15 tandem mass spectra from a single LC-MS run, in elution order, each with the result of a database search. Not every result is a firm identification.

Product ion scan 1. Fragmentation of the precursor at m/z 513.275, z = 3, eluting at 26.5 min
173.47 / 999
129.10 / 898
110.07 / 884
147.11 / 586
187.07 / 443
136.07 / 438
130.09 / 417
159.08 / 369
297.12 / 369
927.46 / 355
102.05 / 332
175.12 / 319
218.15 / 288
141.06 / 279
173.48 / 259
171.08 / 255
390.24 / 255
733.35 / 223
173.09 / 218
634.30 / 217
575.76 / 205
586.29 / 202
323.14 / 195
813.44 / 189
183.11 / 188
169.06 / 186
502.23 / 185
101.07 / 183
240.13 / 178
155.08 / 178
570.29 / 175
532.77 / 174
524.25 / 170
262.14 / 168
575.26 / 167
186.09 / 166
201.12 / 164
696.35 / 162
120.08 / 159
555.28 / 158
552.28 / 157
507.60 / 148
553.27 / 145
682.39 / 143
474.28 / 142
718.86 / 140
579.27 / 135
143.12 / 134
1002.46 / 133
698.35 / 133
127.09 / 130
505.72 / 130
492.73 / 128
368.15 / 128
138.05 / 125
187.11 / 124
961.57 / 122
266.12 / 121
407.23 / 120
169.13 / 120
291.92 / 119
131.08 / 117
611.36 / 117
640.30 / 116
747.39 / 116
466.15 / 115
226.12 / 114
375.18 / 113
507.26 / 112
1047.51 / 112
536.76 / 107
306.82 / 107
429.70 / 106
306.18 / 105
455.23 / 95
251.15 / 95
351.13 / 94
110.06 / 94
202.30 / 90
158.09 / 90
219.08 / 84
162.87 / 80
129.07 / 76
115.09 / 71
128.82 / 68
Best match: [+57.0215]-QRVEQSAAHIVDK
How sure: fair
Annotation:
Imm-Q 101.07
Imm-E 102.05
Imm-H 110.07
y1-H2O 129.10
y1-NH3 130.09
y1 147.11
a1 158.09
b1 186.09
y2 262.14
y5^2 306.18
b8-H2O^2 455.23
y4 474.28
precursor-H2O^3 507.26
precursor-NH3^3 507.60
b9-NH3^2 524.25
b9^2 532.77
b4-H2O 552.28
b4-NH3 553.27
b4 570.29
y5 611.36
y6 682.39
b12^2 696.35
b5 698.35
b8 927.46
b9-NH3 1047.51

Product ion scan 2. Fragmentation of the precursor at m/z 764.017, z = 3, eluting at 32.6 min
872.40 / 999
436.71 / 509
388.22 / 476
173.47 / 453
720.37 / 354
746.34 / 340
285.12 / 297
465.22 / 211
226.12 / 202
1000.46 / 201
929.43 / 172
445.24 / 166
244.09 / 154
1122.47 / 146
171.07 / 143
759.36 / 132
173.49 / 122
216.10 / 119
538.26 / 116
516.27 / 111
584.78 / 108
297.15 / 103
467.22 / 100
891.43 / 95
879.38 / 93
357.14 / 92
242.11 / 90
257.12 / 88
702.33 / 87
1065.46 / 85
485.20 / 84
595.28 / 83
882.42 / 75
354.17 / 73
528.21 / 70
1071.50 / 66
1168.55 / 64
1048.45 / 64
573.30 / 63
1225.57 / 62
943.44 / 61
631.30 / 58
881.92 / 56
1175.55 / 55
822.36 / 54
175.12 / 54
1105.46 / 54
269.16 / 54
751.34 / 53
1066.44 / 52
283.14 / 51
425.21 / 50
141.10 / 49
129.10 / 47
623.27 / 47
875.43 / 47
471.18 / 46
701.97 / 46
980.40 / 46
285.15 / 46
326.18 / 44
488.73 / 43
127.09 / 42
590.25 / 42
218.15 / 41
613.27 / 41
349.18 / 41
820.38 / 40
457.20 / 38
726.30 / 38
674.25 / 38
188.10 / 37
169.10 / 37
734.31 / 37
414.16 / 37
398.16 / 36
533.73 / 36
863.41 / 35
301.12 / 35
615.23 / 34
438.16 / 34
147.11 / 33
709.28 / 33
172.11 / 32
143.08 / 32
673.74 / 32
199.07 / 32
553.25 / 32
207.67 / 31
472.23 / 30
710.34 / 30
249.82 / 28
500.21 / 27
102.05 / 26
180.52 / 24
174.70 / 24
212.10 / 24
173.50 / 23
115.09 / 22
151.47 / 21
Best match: not identified

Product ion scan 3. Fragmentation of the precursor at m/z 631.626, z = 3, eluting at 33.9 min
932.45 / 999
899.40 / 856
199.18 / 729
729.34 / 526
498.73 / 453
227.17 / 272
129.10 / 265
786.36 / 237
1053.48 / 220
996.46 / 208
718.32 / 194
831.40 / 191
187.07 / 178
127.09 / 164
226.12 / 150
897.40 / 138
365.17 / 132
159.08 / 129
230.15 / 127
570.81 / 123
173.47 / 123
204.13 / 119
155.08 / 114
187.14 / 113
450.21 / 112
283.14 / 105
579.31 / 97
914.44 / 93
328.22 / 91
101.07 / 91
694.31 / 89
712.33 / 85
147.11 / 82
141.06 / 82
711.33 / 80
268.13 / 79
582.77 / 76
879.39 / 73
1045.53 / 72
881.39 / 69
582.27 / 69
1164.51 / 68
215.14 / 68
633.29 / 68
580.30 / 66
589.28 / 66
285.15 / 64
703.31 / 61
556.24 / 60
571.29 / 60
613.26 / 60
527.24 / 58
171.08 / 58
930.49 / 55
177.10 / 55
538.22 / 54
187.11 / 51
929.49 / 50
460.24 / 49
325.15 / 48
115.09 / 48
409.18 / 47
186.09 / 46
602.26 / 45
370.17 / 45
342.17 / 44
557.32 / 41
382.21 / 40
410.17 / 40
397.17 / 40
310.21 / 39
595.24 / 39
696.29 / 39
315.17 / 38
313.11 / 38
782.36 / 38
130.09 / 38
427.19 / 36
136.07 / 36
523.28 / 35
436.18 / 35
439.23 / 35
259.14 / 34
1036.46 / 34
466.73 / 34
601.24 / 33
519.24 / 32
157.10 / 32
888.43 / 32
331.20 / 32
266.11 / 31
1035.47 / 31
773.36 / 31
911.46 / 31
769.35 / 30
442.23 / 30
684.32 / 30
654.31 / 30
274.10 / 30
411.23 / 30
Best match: GESGPQGVQGPP[+15.9949]GPP[+15.9949]GEEGK
How sure: fair
Annotation:
Imm-Q 101.07
internal-GP-CO 127.09
y1-H2O 129.10
y1-NH3 130.09
y1 147.11
internal-GP 155.08
internal-GV 157.10
a2 159.08
internal-P[+15.9949]G 171.08
internal-QG 186.09
b2 187.07
y2-NH3 187.11
y2 204.13
internal-PQ 226.12
internal-GPP[+15.9949] 268.13
b3 274.10
internal-GPQ 283.14
internal-QGV 285.15
b4-H2O 313.11
y3-H2O 315.17
internal-GPP[+15.9949]G 325.15
internal-GVQG 342.17
y7^2 365.17
internal-SGPQ 370.17
internal-PQGV 382.21
internal-PP[+15.9949]GE 397.17
b5-H2O 410.17
y9^2 450.21
y10^2 498.73
y5 519.24
y11^2 527.24
b6-H2O 538.22
b6 556.24
y12-H2O^2 582.27
y12-H2O^2 13C 582.77
b7-H2O 595.24
b7 613.26
a8 684.32
b8-H2O 694.31
y7-H2O 711.33
b8 712.33
y7 729.34
y16-NH3^2 773.36
y8 786.36
b10-H2O 879.39
y9-H2O 881.39
b10 897.40
y9 899.40
y10 996.46
y11-H2O 1035.47
y11-NH3 1036.46
y11 1053.48
b13 1164.51

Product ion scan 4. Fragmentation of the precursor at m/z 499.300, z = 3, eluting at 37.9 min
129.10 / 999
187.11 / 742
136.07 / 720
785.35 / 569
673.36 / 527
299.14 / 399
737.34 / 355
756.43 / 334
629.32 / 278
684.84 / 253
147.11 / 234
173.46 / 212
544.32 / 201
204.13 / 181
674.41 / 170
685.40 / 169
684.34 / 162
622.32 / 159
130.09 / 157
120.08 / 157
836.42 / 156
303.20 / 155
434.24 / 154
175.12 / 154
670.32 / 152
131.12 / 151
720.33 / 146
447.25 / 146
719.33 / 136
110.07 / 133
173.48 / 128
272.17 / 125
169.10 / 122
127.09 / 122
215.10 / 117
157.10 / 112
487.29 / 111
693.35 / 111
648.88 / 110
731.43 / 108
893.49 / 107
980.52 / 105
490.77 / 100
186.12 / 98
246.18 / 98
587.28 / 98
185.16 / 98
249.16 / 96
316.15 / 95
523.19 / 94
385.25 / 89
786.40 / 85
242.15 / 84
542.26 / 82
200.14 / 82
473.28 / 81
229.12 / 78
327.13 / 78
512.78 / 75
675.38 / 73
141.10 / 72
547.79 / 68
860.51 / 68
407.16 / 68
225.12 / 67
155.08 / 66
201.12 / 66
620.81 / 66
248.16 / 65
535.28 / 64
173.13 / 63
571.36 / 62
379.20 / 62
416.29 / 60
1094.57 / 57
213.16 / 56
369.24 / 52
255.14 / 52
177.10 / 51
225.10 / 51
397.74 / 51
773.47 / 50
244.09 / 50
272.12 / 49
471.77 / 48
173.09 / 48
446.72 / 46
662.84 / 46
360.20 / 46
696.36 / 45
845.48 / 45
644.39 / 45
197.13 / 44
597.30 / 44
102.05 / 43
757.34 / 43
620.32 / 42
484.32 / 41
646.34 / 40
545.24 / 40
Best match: AKK[+57.0215]PGPSVSDLIVK
How sure: speculative
Other candidates: [+57.0215]-AKKPGPSVSDLIVK [speculative]
Annotation under the best match:
y1-H2O 129.10
y1-NH3 130.09
y1 147.11
b2 200.14
y2 246.18
b3 385.25
b10^2 512.78
y12^2 648.88
y6 674.41
y7 773.47
y8 860.51

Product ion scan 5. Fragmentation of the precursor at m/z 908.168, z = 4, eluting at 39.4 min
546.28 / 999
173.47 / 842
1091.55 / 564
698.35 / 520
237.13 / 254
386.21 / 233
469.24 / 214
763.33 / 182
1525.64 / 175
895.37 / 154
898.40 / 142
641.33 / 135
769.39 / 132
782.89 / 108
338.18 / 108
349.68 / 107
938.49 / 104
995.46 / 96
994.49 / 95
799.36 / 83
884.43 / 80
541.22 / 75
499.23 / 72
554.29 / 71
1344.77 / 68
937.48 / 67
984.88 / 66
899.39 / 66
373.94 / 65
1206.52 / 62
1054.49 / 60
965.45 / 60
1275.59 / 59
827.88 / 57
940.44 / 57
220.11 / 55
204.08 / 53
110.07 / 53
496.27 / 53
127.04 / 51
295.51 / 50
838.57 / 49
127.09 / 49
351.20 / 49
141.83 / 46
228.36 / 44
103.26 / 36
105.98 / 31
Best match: VHTVGPTGPDSPDAHGQHVEYTEYNNQPSQPNR picked at isotope +1
How sure: tentative
Annotation:
Imm-H 110.07
b2 237.13
b3 338.18
y6^2 349.68
y3 386.21
y6 698.35
y8 940.44
y9 1054.49
b23^2 1206.52

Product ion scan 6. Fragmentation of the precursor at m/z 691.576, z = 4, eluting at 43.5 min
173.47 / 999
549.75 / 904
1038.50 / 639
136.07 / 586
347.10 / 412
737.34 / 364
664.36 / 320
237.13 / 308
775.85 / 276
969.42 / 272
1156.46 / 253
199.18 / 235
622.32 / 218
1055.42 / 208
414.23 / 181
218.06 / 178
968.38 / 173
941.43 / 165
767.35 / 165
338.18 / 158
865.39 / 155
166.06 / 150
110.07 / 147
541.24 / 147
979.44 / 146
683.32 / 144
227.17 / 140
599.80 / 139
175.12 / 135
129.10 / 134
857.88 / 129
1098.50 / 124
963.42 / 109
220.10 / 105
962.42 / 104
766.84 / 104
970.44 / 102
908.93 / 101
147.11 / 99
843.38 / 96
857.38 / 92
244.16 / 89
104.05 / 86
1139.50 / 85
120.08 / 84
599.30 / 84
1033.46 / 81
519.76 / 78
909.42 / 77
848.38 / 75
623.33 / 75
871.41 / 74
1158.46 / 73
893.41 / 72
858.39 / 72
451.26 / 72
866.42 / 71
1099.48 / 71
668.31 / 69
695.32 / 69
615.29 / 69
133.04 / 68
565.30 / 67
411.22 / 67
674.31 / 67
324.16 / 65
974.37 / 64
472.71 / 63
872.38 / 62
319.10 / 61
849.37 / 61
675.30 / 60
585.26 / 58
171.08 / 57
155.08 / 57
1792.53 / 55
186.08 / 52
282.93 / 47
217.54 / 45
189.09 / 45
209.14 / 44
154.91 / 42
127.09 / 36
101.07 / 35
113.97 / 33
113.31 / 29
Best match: VHSSSSVQEHLGSASGYANQN[+0.9840]GNIYR
How sure: good
Taxon: Labeo rohita
Annotation:
Imm-Q 101.07
Imm-H 110.07
Imm-Y 136.07
y1 175.12
a2 209.14
b2 237.13
b3 324.16
y2 338.18
y3 451.26
y4 565.30
b6 585.26
y5 622.32
b13^2 668.31
b14-NH3^2 695.32
y6 737.34
b16-H2O^2 766.84
b16-NH3^2 767.35
b16^2 775.85
y16^2 843.38
y7-NH3 848.38
b17^2 857.38
b17^2 13C 857.88
y7 865.39
y8-NH3 962.42
y8-NH3 13C 963.42
y8 979.44
y9-NH3 1033.46

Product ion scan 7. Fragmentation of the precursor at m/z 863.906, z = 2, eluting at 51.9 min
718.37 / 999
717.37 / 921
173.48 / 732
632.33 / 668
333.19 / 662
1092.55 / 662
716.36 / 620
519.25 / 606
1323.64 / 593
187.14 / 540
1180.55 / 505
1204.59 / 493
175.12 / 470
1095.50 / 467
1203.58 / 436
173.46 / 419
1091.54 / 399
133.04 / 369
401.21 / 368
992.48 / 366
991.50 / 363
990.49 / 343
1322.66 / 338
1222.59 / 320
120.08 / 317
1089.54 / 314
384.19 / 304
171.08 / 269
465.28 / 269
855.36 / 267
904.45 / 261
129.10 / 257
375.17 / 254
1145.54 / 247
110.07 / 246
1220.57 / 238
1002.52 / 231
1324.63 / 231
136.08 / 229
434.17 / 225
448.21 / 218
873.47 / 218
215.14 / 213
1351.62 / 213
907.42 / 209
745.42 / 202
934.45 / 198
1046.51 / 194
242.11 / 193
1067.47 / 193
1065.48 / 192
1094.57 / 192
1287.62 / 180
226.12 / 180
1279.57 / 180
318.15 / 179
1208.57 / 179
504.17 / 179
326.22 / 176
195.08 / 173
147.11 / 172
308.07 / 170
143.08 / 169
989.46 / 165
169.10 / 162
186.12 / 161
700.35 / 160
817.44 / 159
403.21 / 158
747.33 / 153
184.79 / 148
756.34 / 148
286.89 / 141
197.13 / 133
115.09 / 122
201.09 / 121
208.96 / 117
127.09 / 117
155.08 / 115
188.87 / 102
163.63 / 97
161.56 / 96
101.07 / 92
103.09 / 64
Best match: TIC[+57.0215]M[+15.9949]NSEQILADGTR picked at isotope +2
How sure: fair
Other candidates: TLC[+57.0215]M[+15.9949]NSEQILADGTR picked at isotope +2 [speculative]
Annotation under the best match:
Imm-Q 101.07
Imm-C(cam) 133.04
y1 175.12
a2 187.14
b2-H2O 197.13
b2 215.14
y3 333.19
b3 375.17
y4 448.21
y5 519.25
y6 632.33
y7 745.42
y13-NH3^2 747.33
y8 873.47
y9 1002.52
y10 1089.54
y11 1203.58
y11 13C 1204.59

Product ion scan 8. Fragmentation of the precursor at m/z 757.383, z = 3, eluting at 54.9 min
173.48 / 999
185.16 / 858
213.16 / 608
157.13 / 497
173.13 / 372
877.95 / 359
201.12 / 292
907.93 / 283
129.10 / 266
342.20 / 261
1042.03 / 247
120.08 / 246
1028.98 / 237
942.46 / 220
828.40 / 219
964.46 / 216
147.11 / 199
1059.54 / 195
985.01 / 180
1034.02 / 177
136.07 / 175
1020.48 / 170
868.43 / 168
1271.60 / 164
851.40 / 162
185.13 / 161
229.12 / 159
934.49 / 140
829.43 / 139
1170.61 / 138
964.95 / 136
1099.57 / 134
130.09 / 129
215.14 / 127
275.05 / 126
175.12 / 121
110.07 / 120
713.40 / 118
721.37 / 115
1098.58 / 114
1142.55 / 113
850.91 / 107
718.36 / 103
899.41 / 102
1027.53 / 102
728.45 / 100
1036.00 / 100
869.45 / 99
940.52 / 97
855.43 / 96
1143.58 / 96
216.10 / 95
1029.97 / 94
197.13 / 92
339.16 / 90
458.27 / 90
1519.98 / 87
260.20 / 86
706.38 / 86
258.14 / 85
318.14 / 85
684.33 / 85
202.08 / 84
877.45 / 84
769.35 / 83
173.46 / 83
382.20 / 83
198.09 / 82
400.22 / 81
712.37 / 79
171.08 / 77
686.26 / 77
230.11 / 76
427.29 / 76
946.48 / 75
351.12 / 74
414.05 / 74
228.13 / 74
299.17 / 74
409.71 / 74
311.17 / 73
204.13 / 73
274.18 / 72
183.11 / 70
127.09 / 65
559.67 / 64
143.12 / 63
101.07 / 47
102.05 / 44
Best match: IVEINSENVESLSHDQTVQK picked at isotope +1
How sure: good
Annotation:
Imm-Q 101.07
Imm-E 102.05
Imm-H 110.07
y1-H2O 129.10
y1-NH3 130.09
y1 147.11
a2 185.16
b2 213.16
y2-NH3 258.14
b3 342.20
y6 718.36
y15^2 850.91
y7 855.43
y16-NH3^2 899.41
y16^2 907.93
y8 942.46
y17^2 964.46
y18-NH3^2 1020.48
y18^2 1028.98
y10 1142.55
y11 1271.60

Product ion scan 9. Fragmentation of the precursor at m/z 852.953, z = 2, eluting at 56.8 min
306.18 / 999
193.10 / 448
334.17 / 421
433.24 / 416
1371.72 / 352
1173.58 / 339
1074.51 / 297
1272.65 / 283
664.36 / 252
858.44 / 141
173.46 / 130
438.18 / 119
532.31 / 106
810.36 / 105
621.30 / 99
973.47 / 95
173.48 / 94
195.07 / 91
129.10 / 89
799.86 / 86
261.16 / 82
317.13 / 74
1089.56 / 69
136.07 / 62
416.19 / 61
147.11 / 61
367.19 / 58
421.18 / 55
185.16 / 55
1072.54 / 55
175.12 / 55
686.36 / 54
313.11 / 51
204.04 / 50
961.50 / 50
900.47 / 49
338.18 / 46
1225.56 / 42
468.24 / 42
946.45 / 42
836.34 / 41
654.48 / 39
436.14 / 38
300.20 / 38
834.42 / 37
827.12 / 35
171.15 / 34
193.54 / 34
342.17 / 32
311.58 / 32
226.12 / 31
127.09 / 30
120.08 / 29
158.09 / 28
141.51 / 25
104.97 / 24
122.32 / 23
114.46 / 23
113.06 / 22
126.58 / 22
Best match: [+57.0215]-YIVVVTDGHPVTGYK
How sure: fair
Annotation:
y1-H2O 129.10
Imm-Y 136.07
y1 147.11
a1 193.10
a2 306.18
b2 334.17
y3 367.19
b3 433.24
y4 468.24
b4 532.31
y6 664.36
y13^2 686.36
y8 858.44
y9 973.47
y10 1074.51
y11 1173.58
y12 1272.65
y13 1371.72

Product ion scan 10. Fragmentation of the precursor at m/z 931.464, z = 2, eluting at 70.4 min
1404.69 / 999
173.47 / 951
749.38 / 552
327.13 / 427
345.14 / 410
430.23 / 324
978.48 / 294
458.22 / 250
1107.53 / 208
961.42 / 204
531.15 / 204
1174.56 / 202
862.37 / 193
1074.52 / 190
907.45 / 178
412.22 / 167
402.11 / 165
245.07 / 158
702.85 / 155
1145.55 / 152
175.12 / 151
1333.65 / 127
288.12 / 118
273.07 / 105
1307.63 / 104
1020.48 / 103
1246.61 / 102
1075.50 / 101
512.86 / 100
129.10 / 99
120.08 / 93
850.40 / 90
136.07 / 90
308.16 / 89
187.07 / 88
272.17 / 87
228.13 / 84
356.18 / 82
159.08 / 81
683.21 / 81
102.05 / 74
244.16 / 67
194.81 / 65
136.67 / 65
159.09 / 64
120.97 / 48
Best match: GETGIPSIEAGTP[+15.9949]GEVGFK
How sure: fair
Annotation:
Imm-E 102.05
Imm-F 120.08
y1-H2O 129.10
a2 159.08
b2 187.07
b3 288.12
b4-H2O 327.13
b4 345.14
a5 430.23
b5 458.22
y14^2 702.85
y7 749.38
y9 907.45
y10 978.48
y11 1107.53
y13 1307.63
y14 1404.69

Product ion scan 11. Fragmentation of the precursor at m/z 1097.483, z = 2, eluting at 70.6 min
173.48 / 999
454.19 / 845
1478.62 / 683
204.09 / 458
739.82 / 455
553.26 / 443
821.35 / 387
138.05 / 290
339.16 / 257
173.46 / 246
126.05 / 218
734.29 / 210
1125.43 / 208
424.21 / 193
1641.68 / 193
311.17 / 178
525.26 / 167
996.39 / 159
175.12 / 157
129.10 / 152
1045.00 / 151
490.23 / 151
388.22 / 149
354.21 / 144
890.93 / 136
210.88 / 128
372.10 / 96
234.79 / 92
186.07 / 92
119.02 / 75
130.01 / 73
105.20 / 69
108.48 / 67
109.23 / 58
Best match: AN[-17.0265]GIDVYPQKEFDEDAEDR
How sure: fair
Annotation:
y1 175.12
a4 311.17
b4 339.16
internal-PQK 354.21
b5 454.19
y4 490.23
a6 525.26
b6 553.26
y6 734.29
y12^2 739.82
y13^2 821.35
y8 996.39
y9 1125.43
y12 1478.62
y13 1641.68

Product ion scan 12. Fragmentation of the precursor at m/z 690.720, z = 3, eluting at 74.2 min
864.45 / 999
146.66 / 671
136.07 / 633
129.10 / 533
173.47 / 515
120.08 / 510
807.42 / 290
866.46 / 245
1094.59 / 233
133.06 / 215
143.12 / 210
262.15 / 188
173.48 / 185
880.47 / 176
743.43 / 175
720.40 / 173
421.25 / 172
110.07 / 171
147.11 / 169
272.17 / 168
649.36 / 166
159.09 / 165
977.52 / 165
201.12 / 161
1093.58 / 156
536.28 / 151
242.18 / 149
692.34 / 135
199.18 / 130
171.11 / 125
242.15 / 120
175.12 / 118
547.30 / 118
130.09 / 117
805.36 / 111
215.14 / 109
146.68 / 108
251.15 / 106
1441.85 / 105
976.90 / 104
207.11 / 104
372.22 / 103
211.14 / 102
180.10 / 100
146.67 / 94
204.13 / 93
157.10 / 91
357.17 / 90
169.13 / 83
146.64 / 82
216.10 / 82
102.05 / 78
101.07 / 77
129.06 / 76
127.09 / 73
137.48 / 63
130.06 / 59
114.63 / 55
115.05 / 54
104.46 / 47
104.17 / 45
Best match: [+43.0058]-IKPKPSADVNIGSALDFVR
How sure: fair
Other candidates: IKPK[+43.0058]PSADVNIGSALDFVR [speculative]
Taxon: Labeo rohita
Annotation under the best match:
Imm-F 120.08
a1 129.10
b1 157.10
y1 175.12
internal-GSA 216.10
y3 421.25
y4 536.28
b10^2 547.30
y5 649.36
y6 720.40
y7 807.42
y8 864.45
b8 880.47
y9 977.52
b10 1093.58

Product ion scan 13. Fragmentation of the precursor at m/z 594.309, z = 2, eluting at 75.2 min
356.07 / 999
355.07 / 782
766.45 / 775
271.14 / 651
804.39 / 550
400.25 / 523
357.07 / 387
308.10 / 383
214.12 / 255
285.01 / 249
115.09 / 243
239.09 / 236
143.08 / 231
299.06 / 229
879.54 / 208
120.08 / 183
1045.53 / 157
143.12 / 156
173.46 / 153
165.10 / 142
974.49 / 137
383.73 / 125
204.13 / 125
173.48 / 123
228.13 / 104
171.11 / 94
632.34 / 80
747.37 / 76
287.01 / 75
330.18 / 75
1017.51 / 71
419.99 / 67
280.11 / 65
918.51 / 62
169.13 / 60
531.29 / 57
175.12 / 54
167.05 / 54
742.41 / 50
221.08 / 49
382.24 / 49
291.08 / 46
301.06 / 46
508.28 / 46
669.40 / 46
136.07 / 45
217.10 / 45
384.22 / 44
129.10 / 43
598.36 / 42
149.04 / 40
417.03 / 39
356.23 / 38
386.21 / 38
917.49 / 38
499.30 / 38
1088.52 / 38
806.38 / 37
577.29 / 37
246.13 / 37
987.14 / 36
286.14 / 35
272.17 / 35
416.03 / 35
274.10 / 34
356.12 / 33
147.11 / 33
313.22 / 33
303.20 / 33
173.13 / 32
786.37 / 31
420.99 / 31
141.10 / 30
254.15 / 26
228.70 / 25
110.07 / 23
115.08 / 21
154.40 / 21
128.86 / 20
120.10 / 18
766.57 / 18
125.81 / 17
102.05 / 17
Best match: [+43.0058]-VAGIGDTMPVGK
How sure: good
Annotation:
a1 115.09
y1-H2O 129.10
b1 143.08
y1 147.11
y2 204.13
b2 214.12
internal-GIG 228.13
internal-PVG 254.15
b3 271.14
internal-GDT 274.10
internal-IGD 286.14
a4 356.23
y4-H2O 382.24
b4 384.22
y4 400.25
y5 531.29
y6 632.34
y7 747.37
y8-H2O 786.37
y8 804.39
y10 974.49
y11 1045.53

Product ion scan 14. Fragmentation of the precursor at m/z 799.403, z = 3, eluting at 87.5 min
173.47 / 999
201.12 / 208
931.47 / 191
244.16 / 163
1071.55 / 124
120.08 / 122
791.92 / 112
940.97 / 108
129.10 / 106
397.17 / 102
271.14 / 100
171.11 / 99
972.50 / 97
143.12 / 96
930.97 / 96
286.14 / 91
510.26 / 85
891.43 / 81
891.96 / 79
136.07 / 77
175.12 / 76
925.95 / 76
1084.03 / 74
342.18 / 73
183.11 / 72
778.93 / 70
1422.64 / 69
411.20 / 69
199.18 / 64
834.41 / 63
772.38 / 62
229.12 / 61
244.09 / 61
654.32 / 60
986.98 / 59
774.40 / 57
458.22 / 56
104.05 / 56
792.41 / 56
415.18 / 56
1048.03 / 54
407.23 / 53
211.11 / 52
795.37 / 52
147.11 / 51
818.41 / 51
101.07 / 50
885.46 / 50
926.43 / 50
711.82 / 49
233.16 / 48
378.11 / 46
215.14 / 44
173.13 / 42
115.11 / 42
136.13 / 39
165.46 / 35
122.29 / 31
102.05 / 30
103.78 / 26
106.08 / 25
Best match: EVADVVFLVDGSESIKEESWR picked at isotope +2
How sure: good
Taxon: Labeo rohita
Annotation:
a1 102.05
Imm-F 120.08
y1 175.12
a2 201.12
b2-H2O 211.11
b2 229.12
internal-VAD 286.14
b4-H2O 397.17
b4 415.18
y11^2 654.32
y12^2 711.82
y6 834.41
y15^2 891.43
y16^2 940.97
y18^2 1048.03
y12 1422.64

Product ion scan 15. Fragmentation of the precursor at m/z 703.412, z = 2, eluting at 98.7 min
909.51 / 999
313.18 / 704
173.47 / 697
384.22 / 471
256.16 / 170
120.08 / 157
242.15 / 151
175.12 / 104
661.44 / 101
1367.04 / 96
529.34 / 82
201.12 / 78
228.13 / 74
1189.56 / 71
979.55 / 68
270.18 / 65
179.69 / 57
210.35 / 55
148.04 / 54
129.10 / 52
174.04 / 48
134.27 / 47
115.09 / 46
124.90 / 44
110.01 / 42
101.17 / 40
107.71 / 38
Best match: [+43.0058]-VLGAIPAPDLIQR
How sure: good
Annotation:
a1 115.09
y1 175.12
internal-IQ 242.15
b2 256.16
b3 313.18
b4 384.22
y4 529.34
y8 909.51

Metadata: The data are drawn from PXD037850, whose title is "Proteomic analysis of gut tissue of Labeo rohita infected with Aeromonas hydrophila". The sample material stems from Labeo rohita. Proteomic comparison of intestine tissue of Labeo rohita (rohu) infected with Aeromonas hydrophila versus PBS-injected controls, sampled 48 hours after challenge. Label-free discovery proteomics on four pooled samples per group, with targeted SRM validation. Experimental condition: material: intestine tissue; treatment: vehicle (PBS injection); time: 48 hours post infection. Protease for the digest: trypsin. Recorded with HCD fragmentation (instrument: Orbitrap Fusion).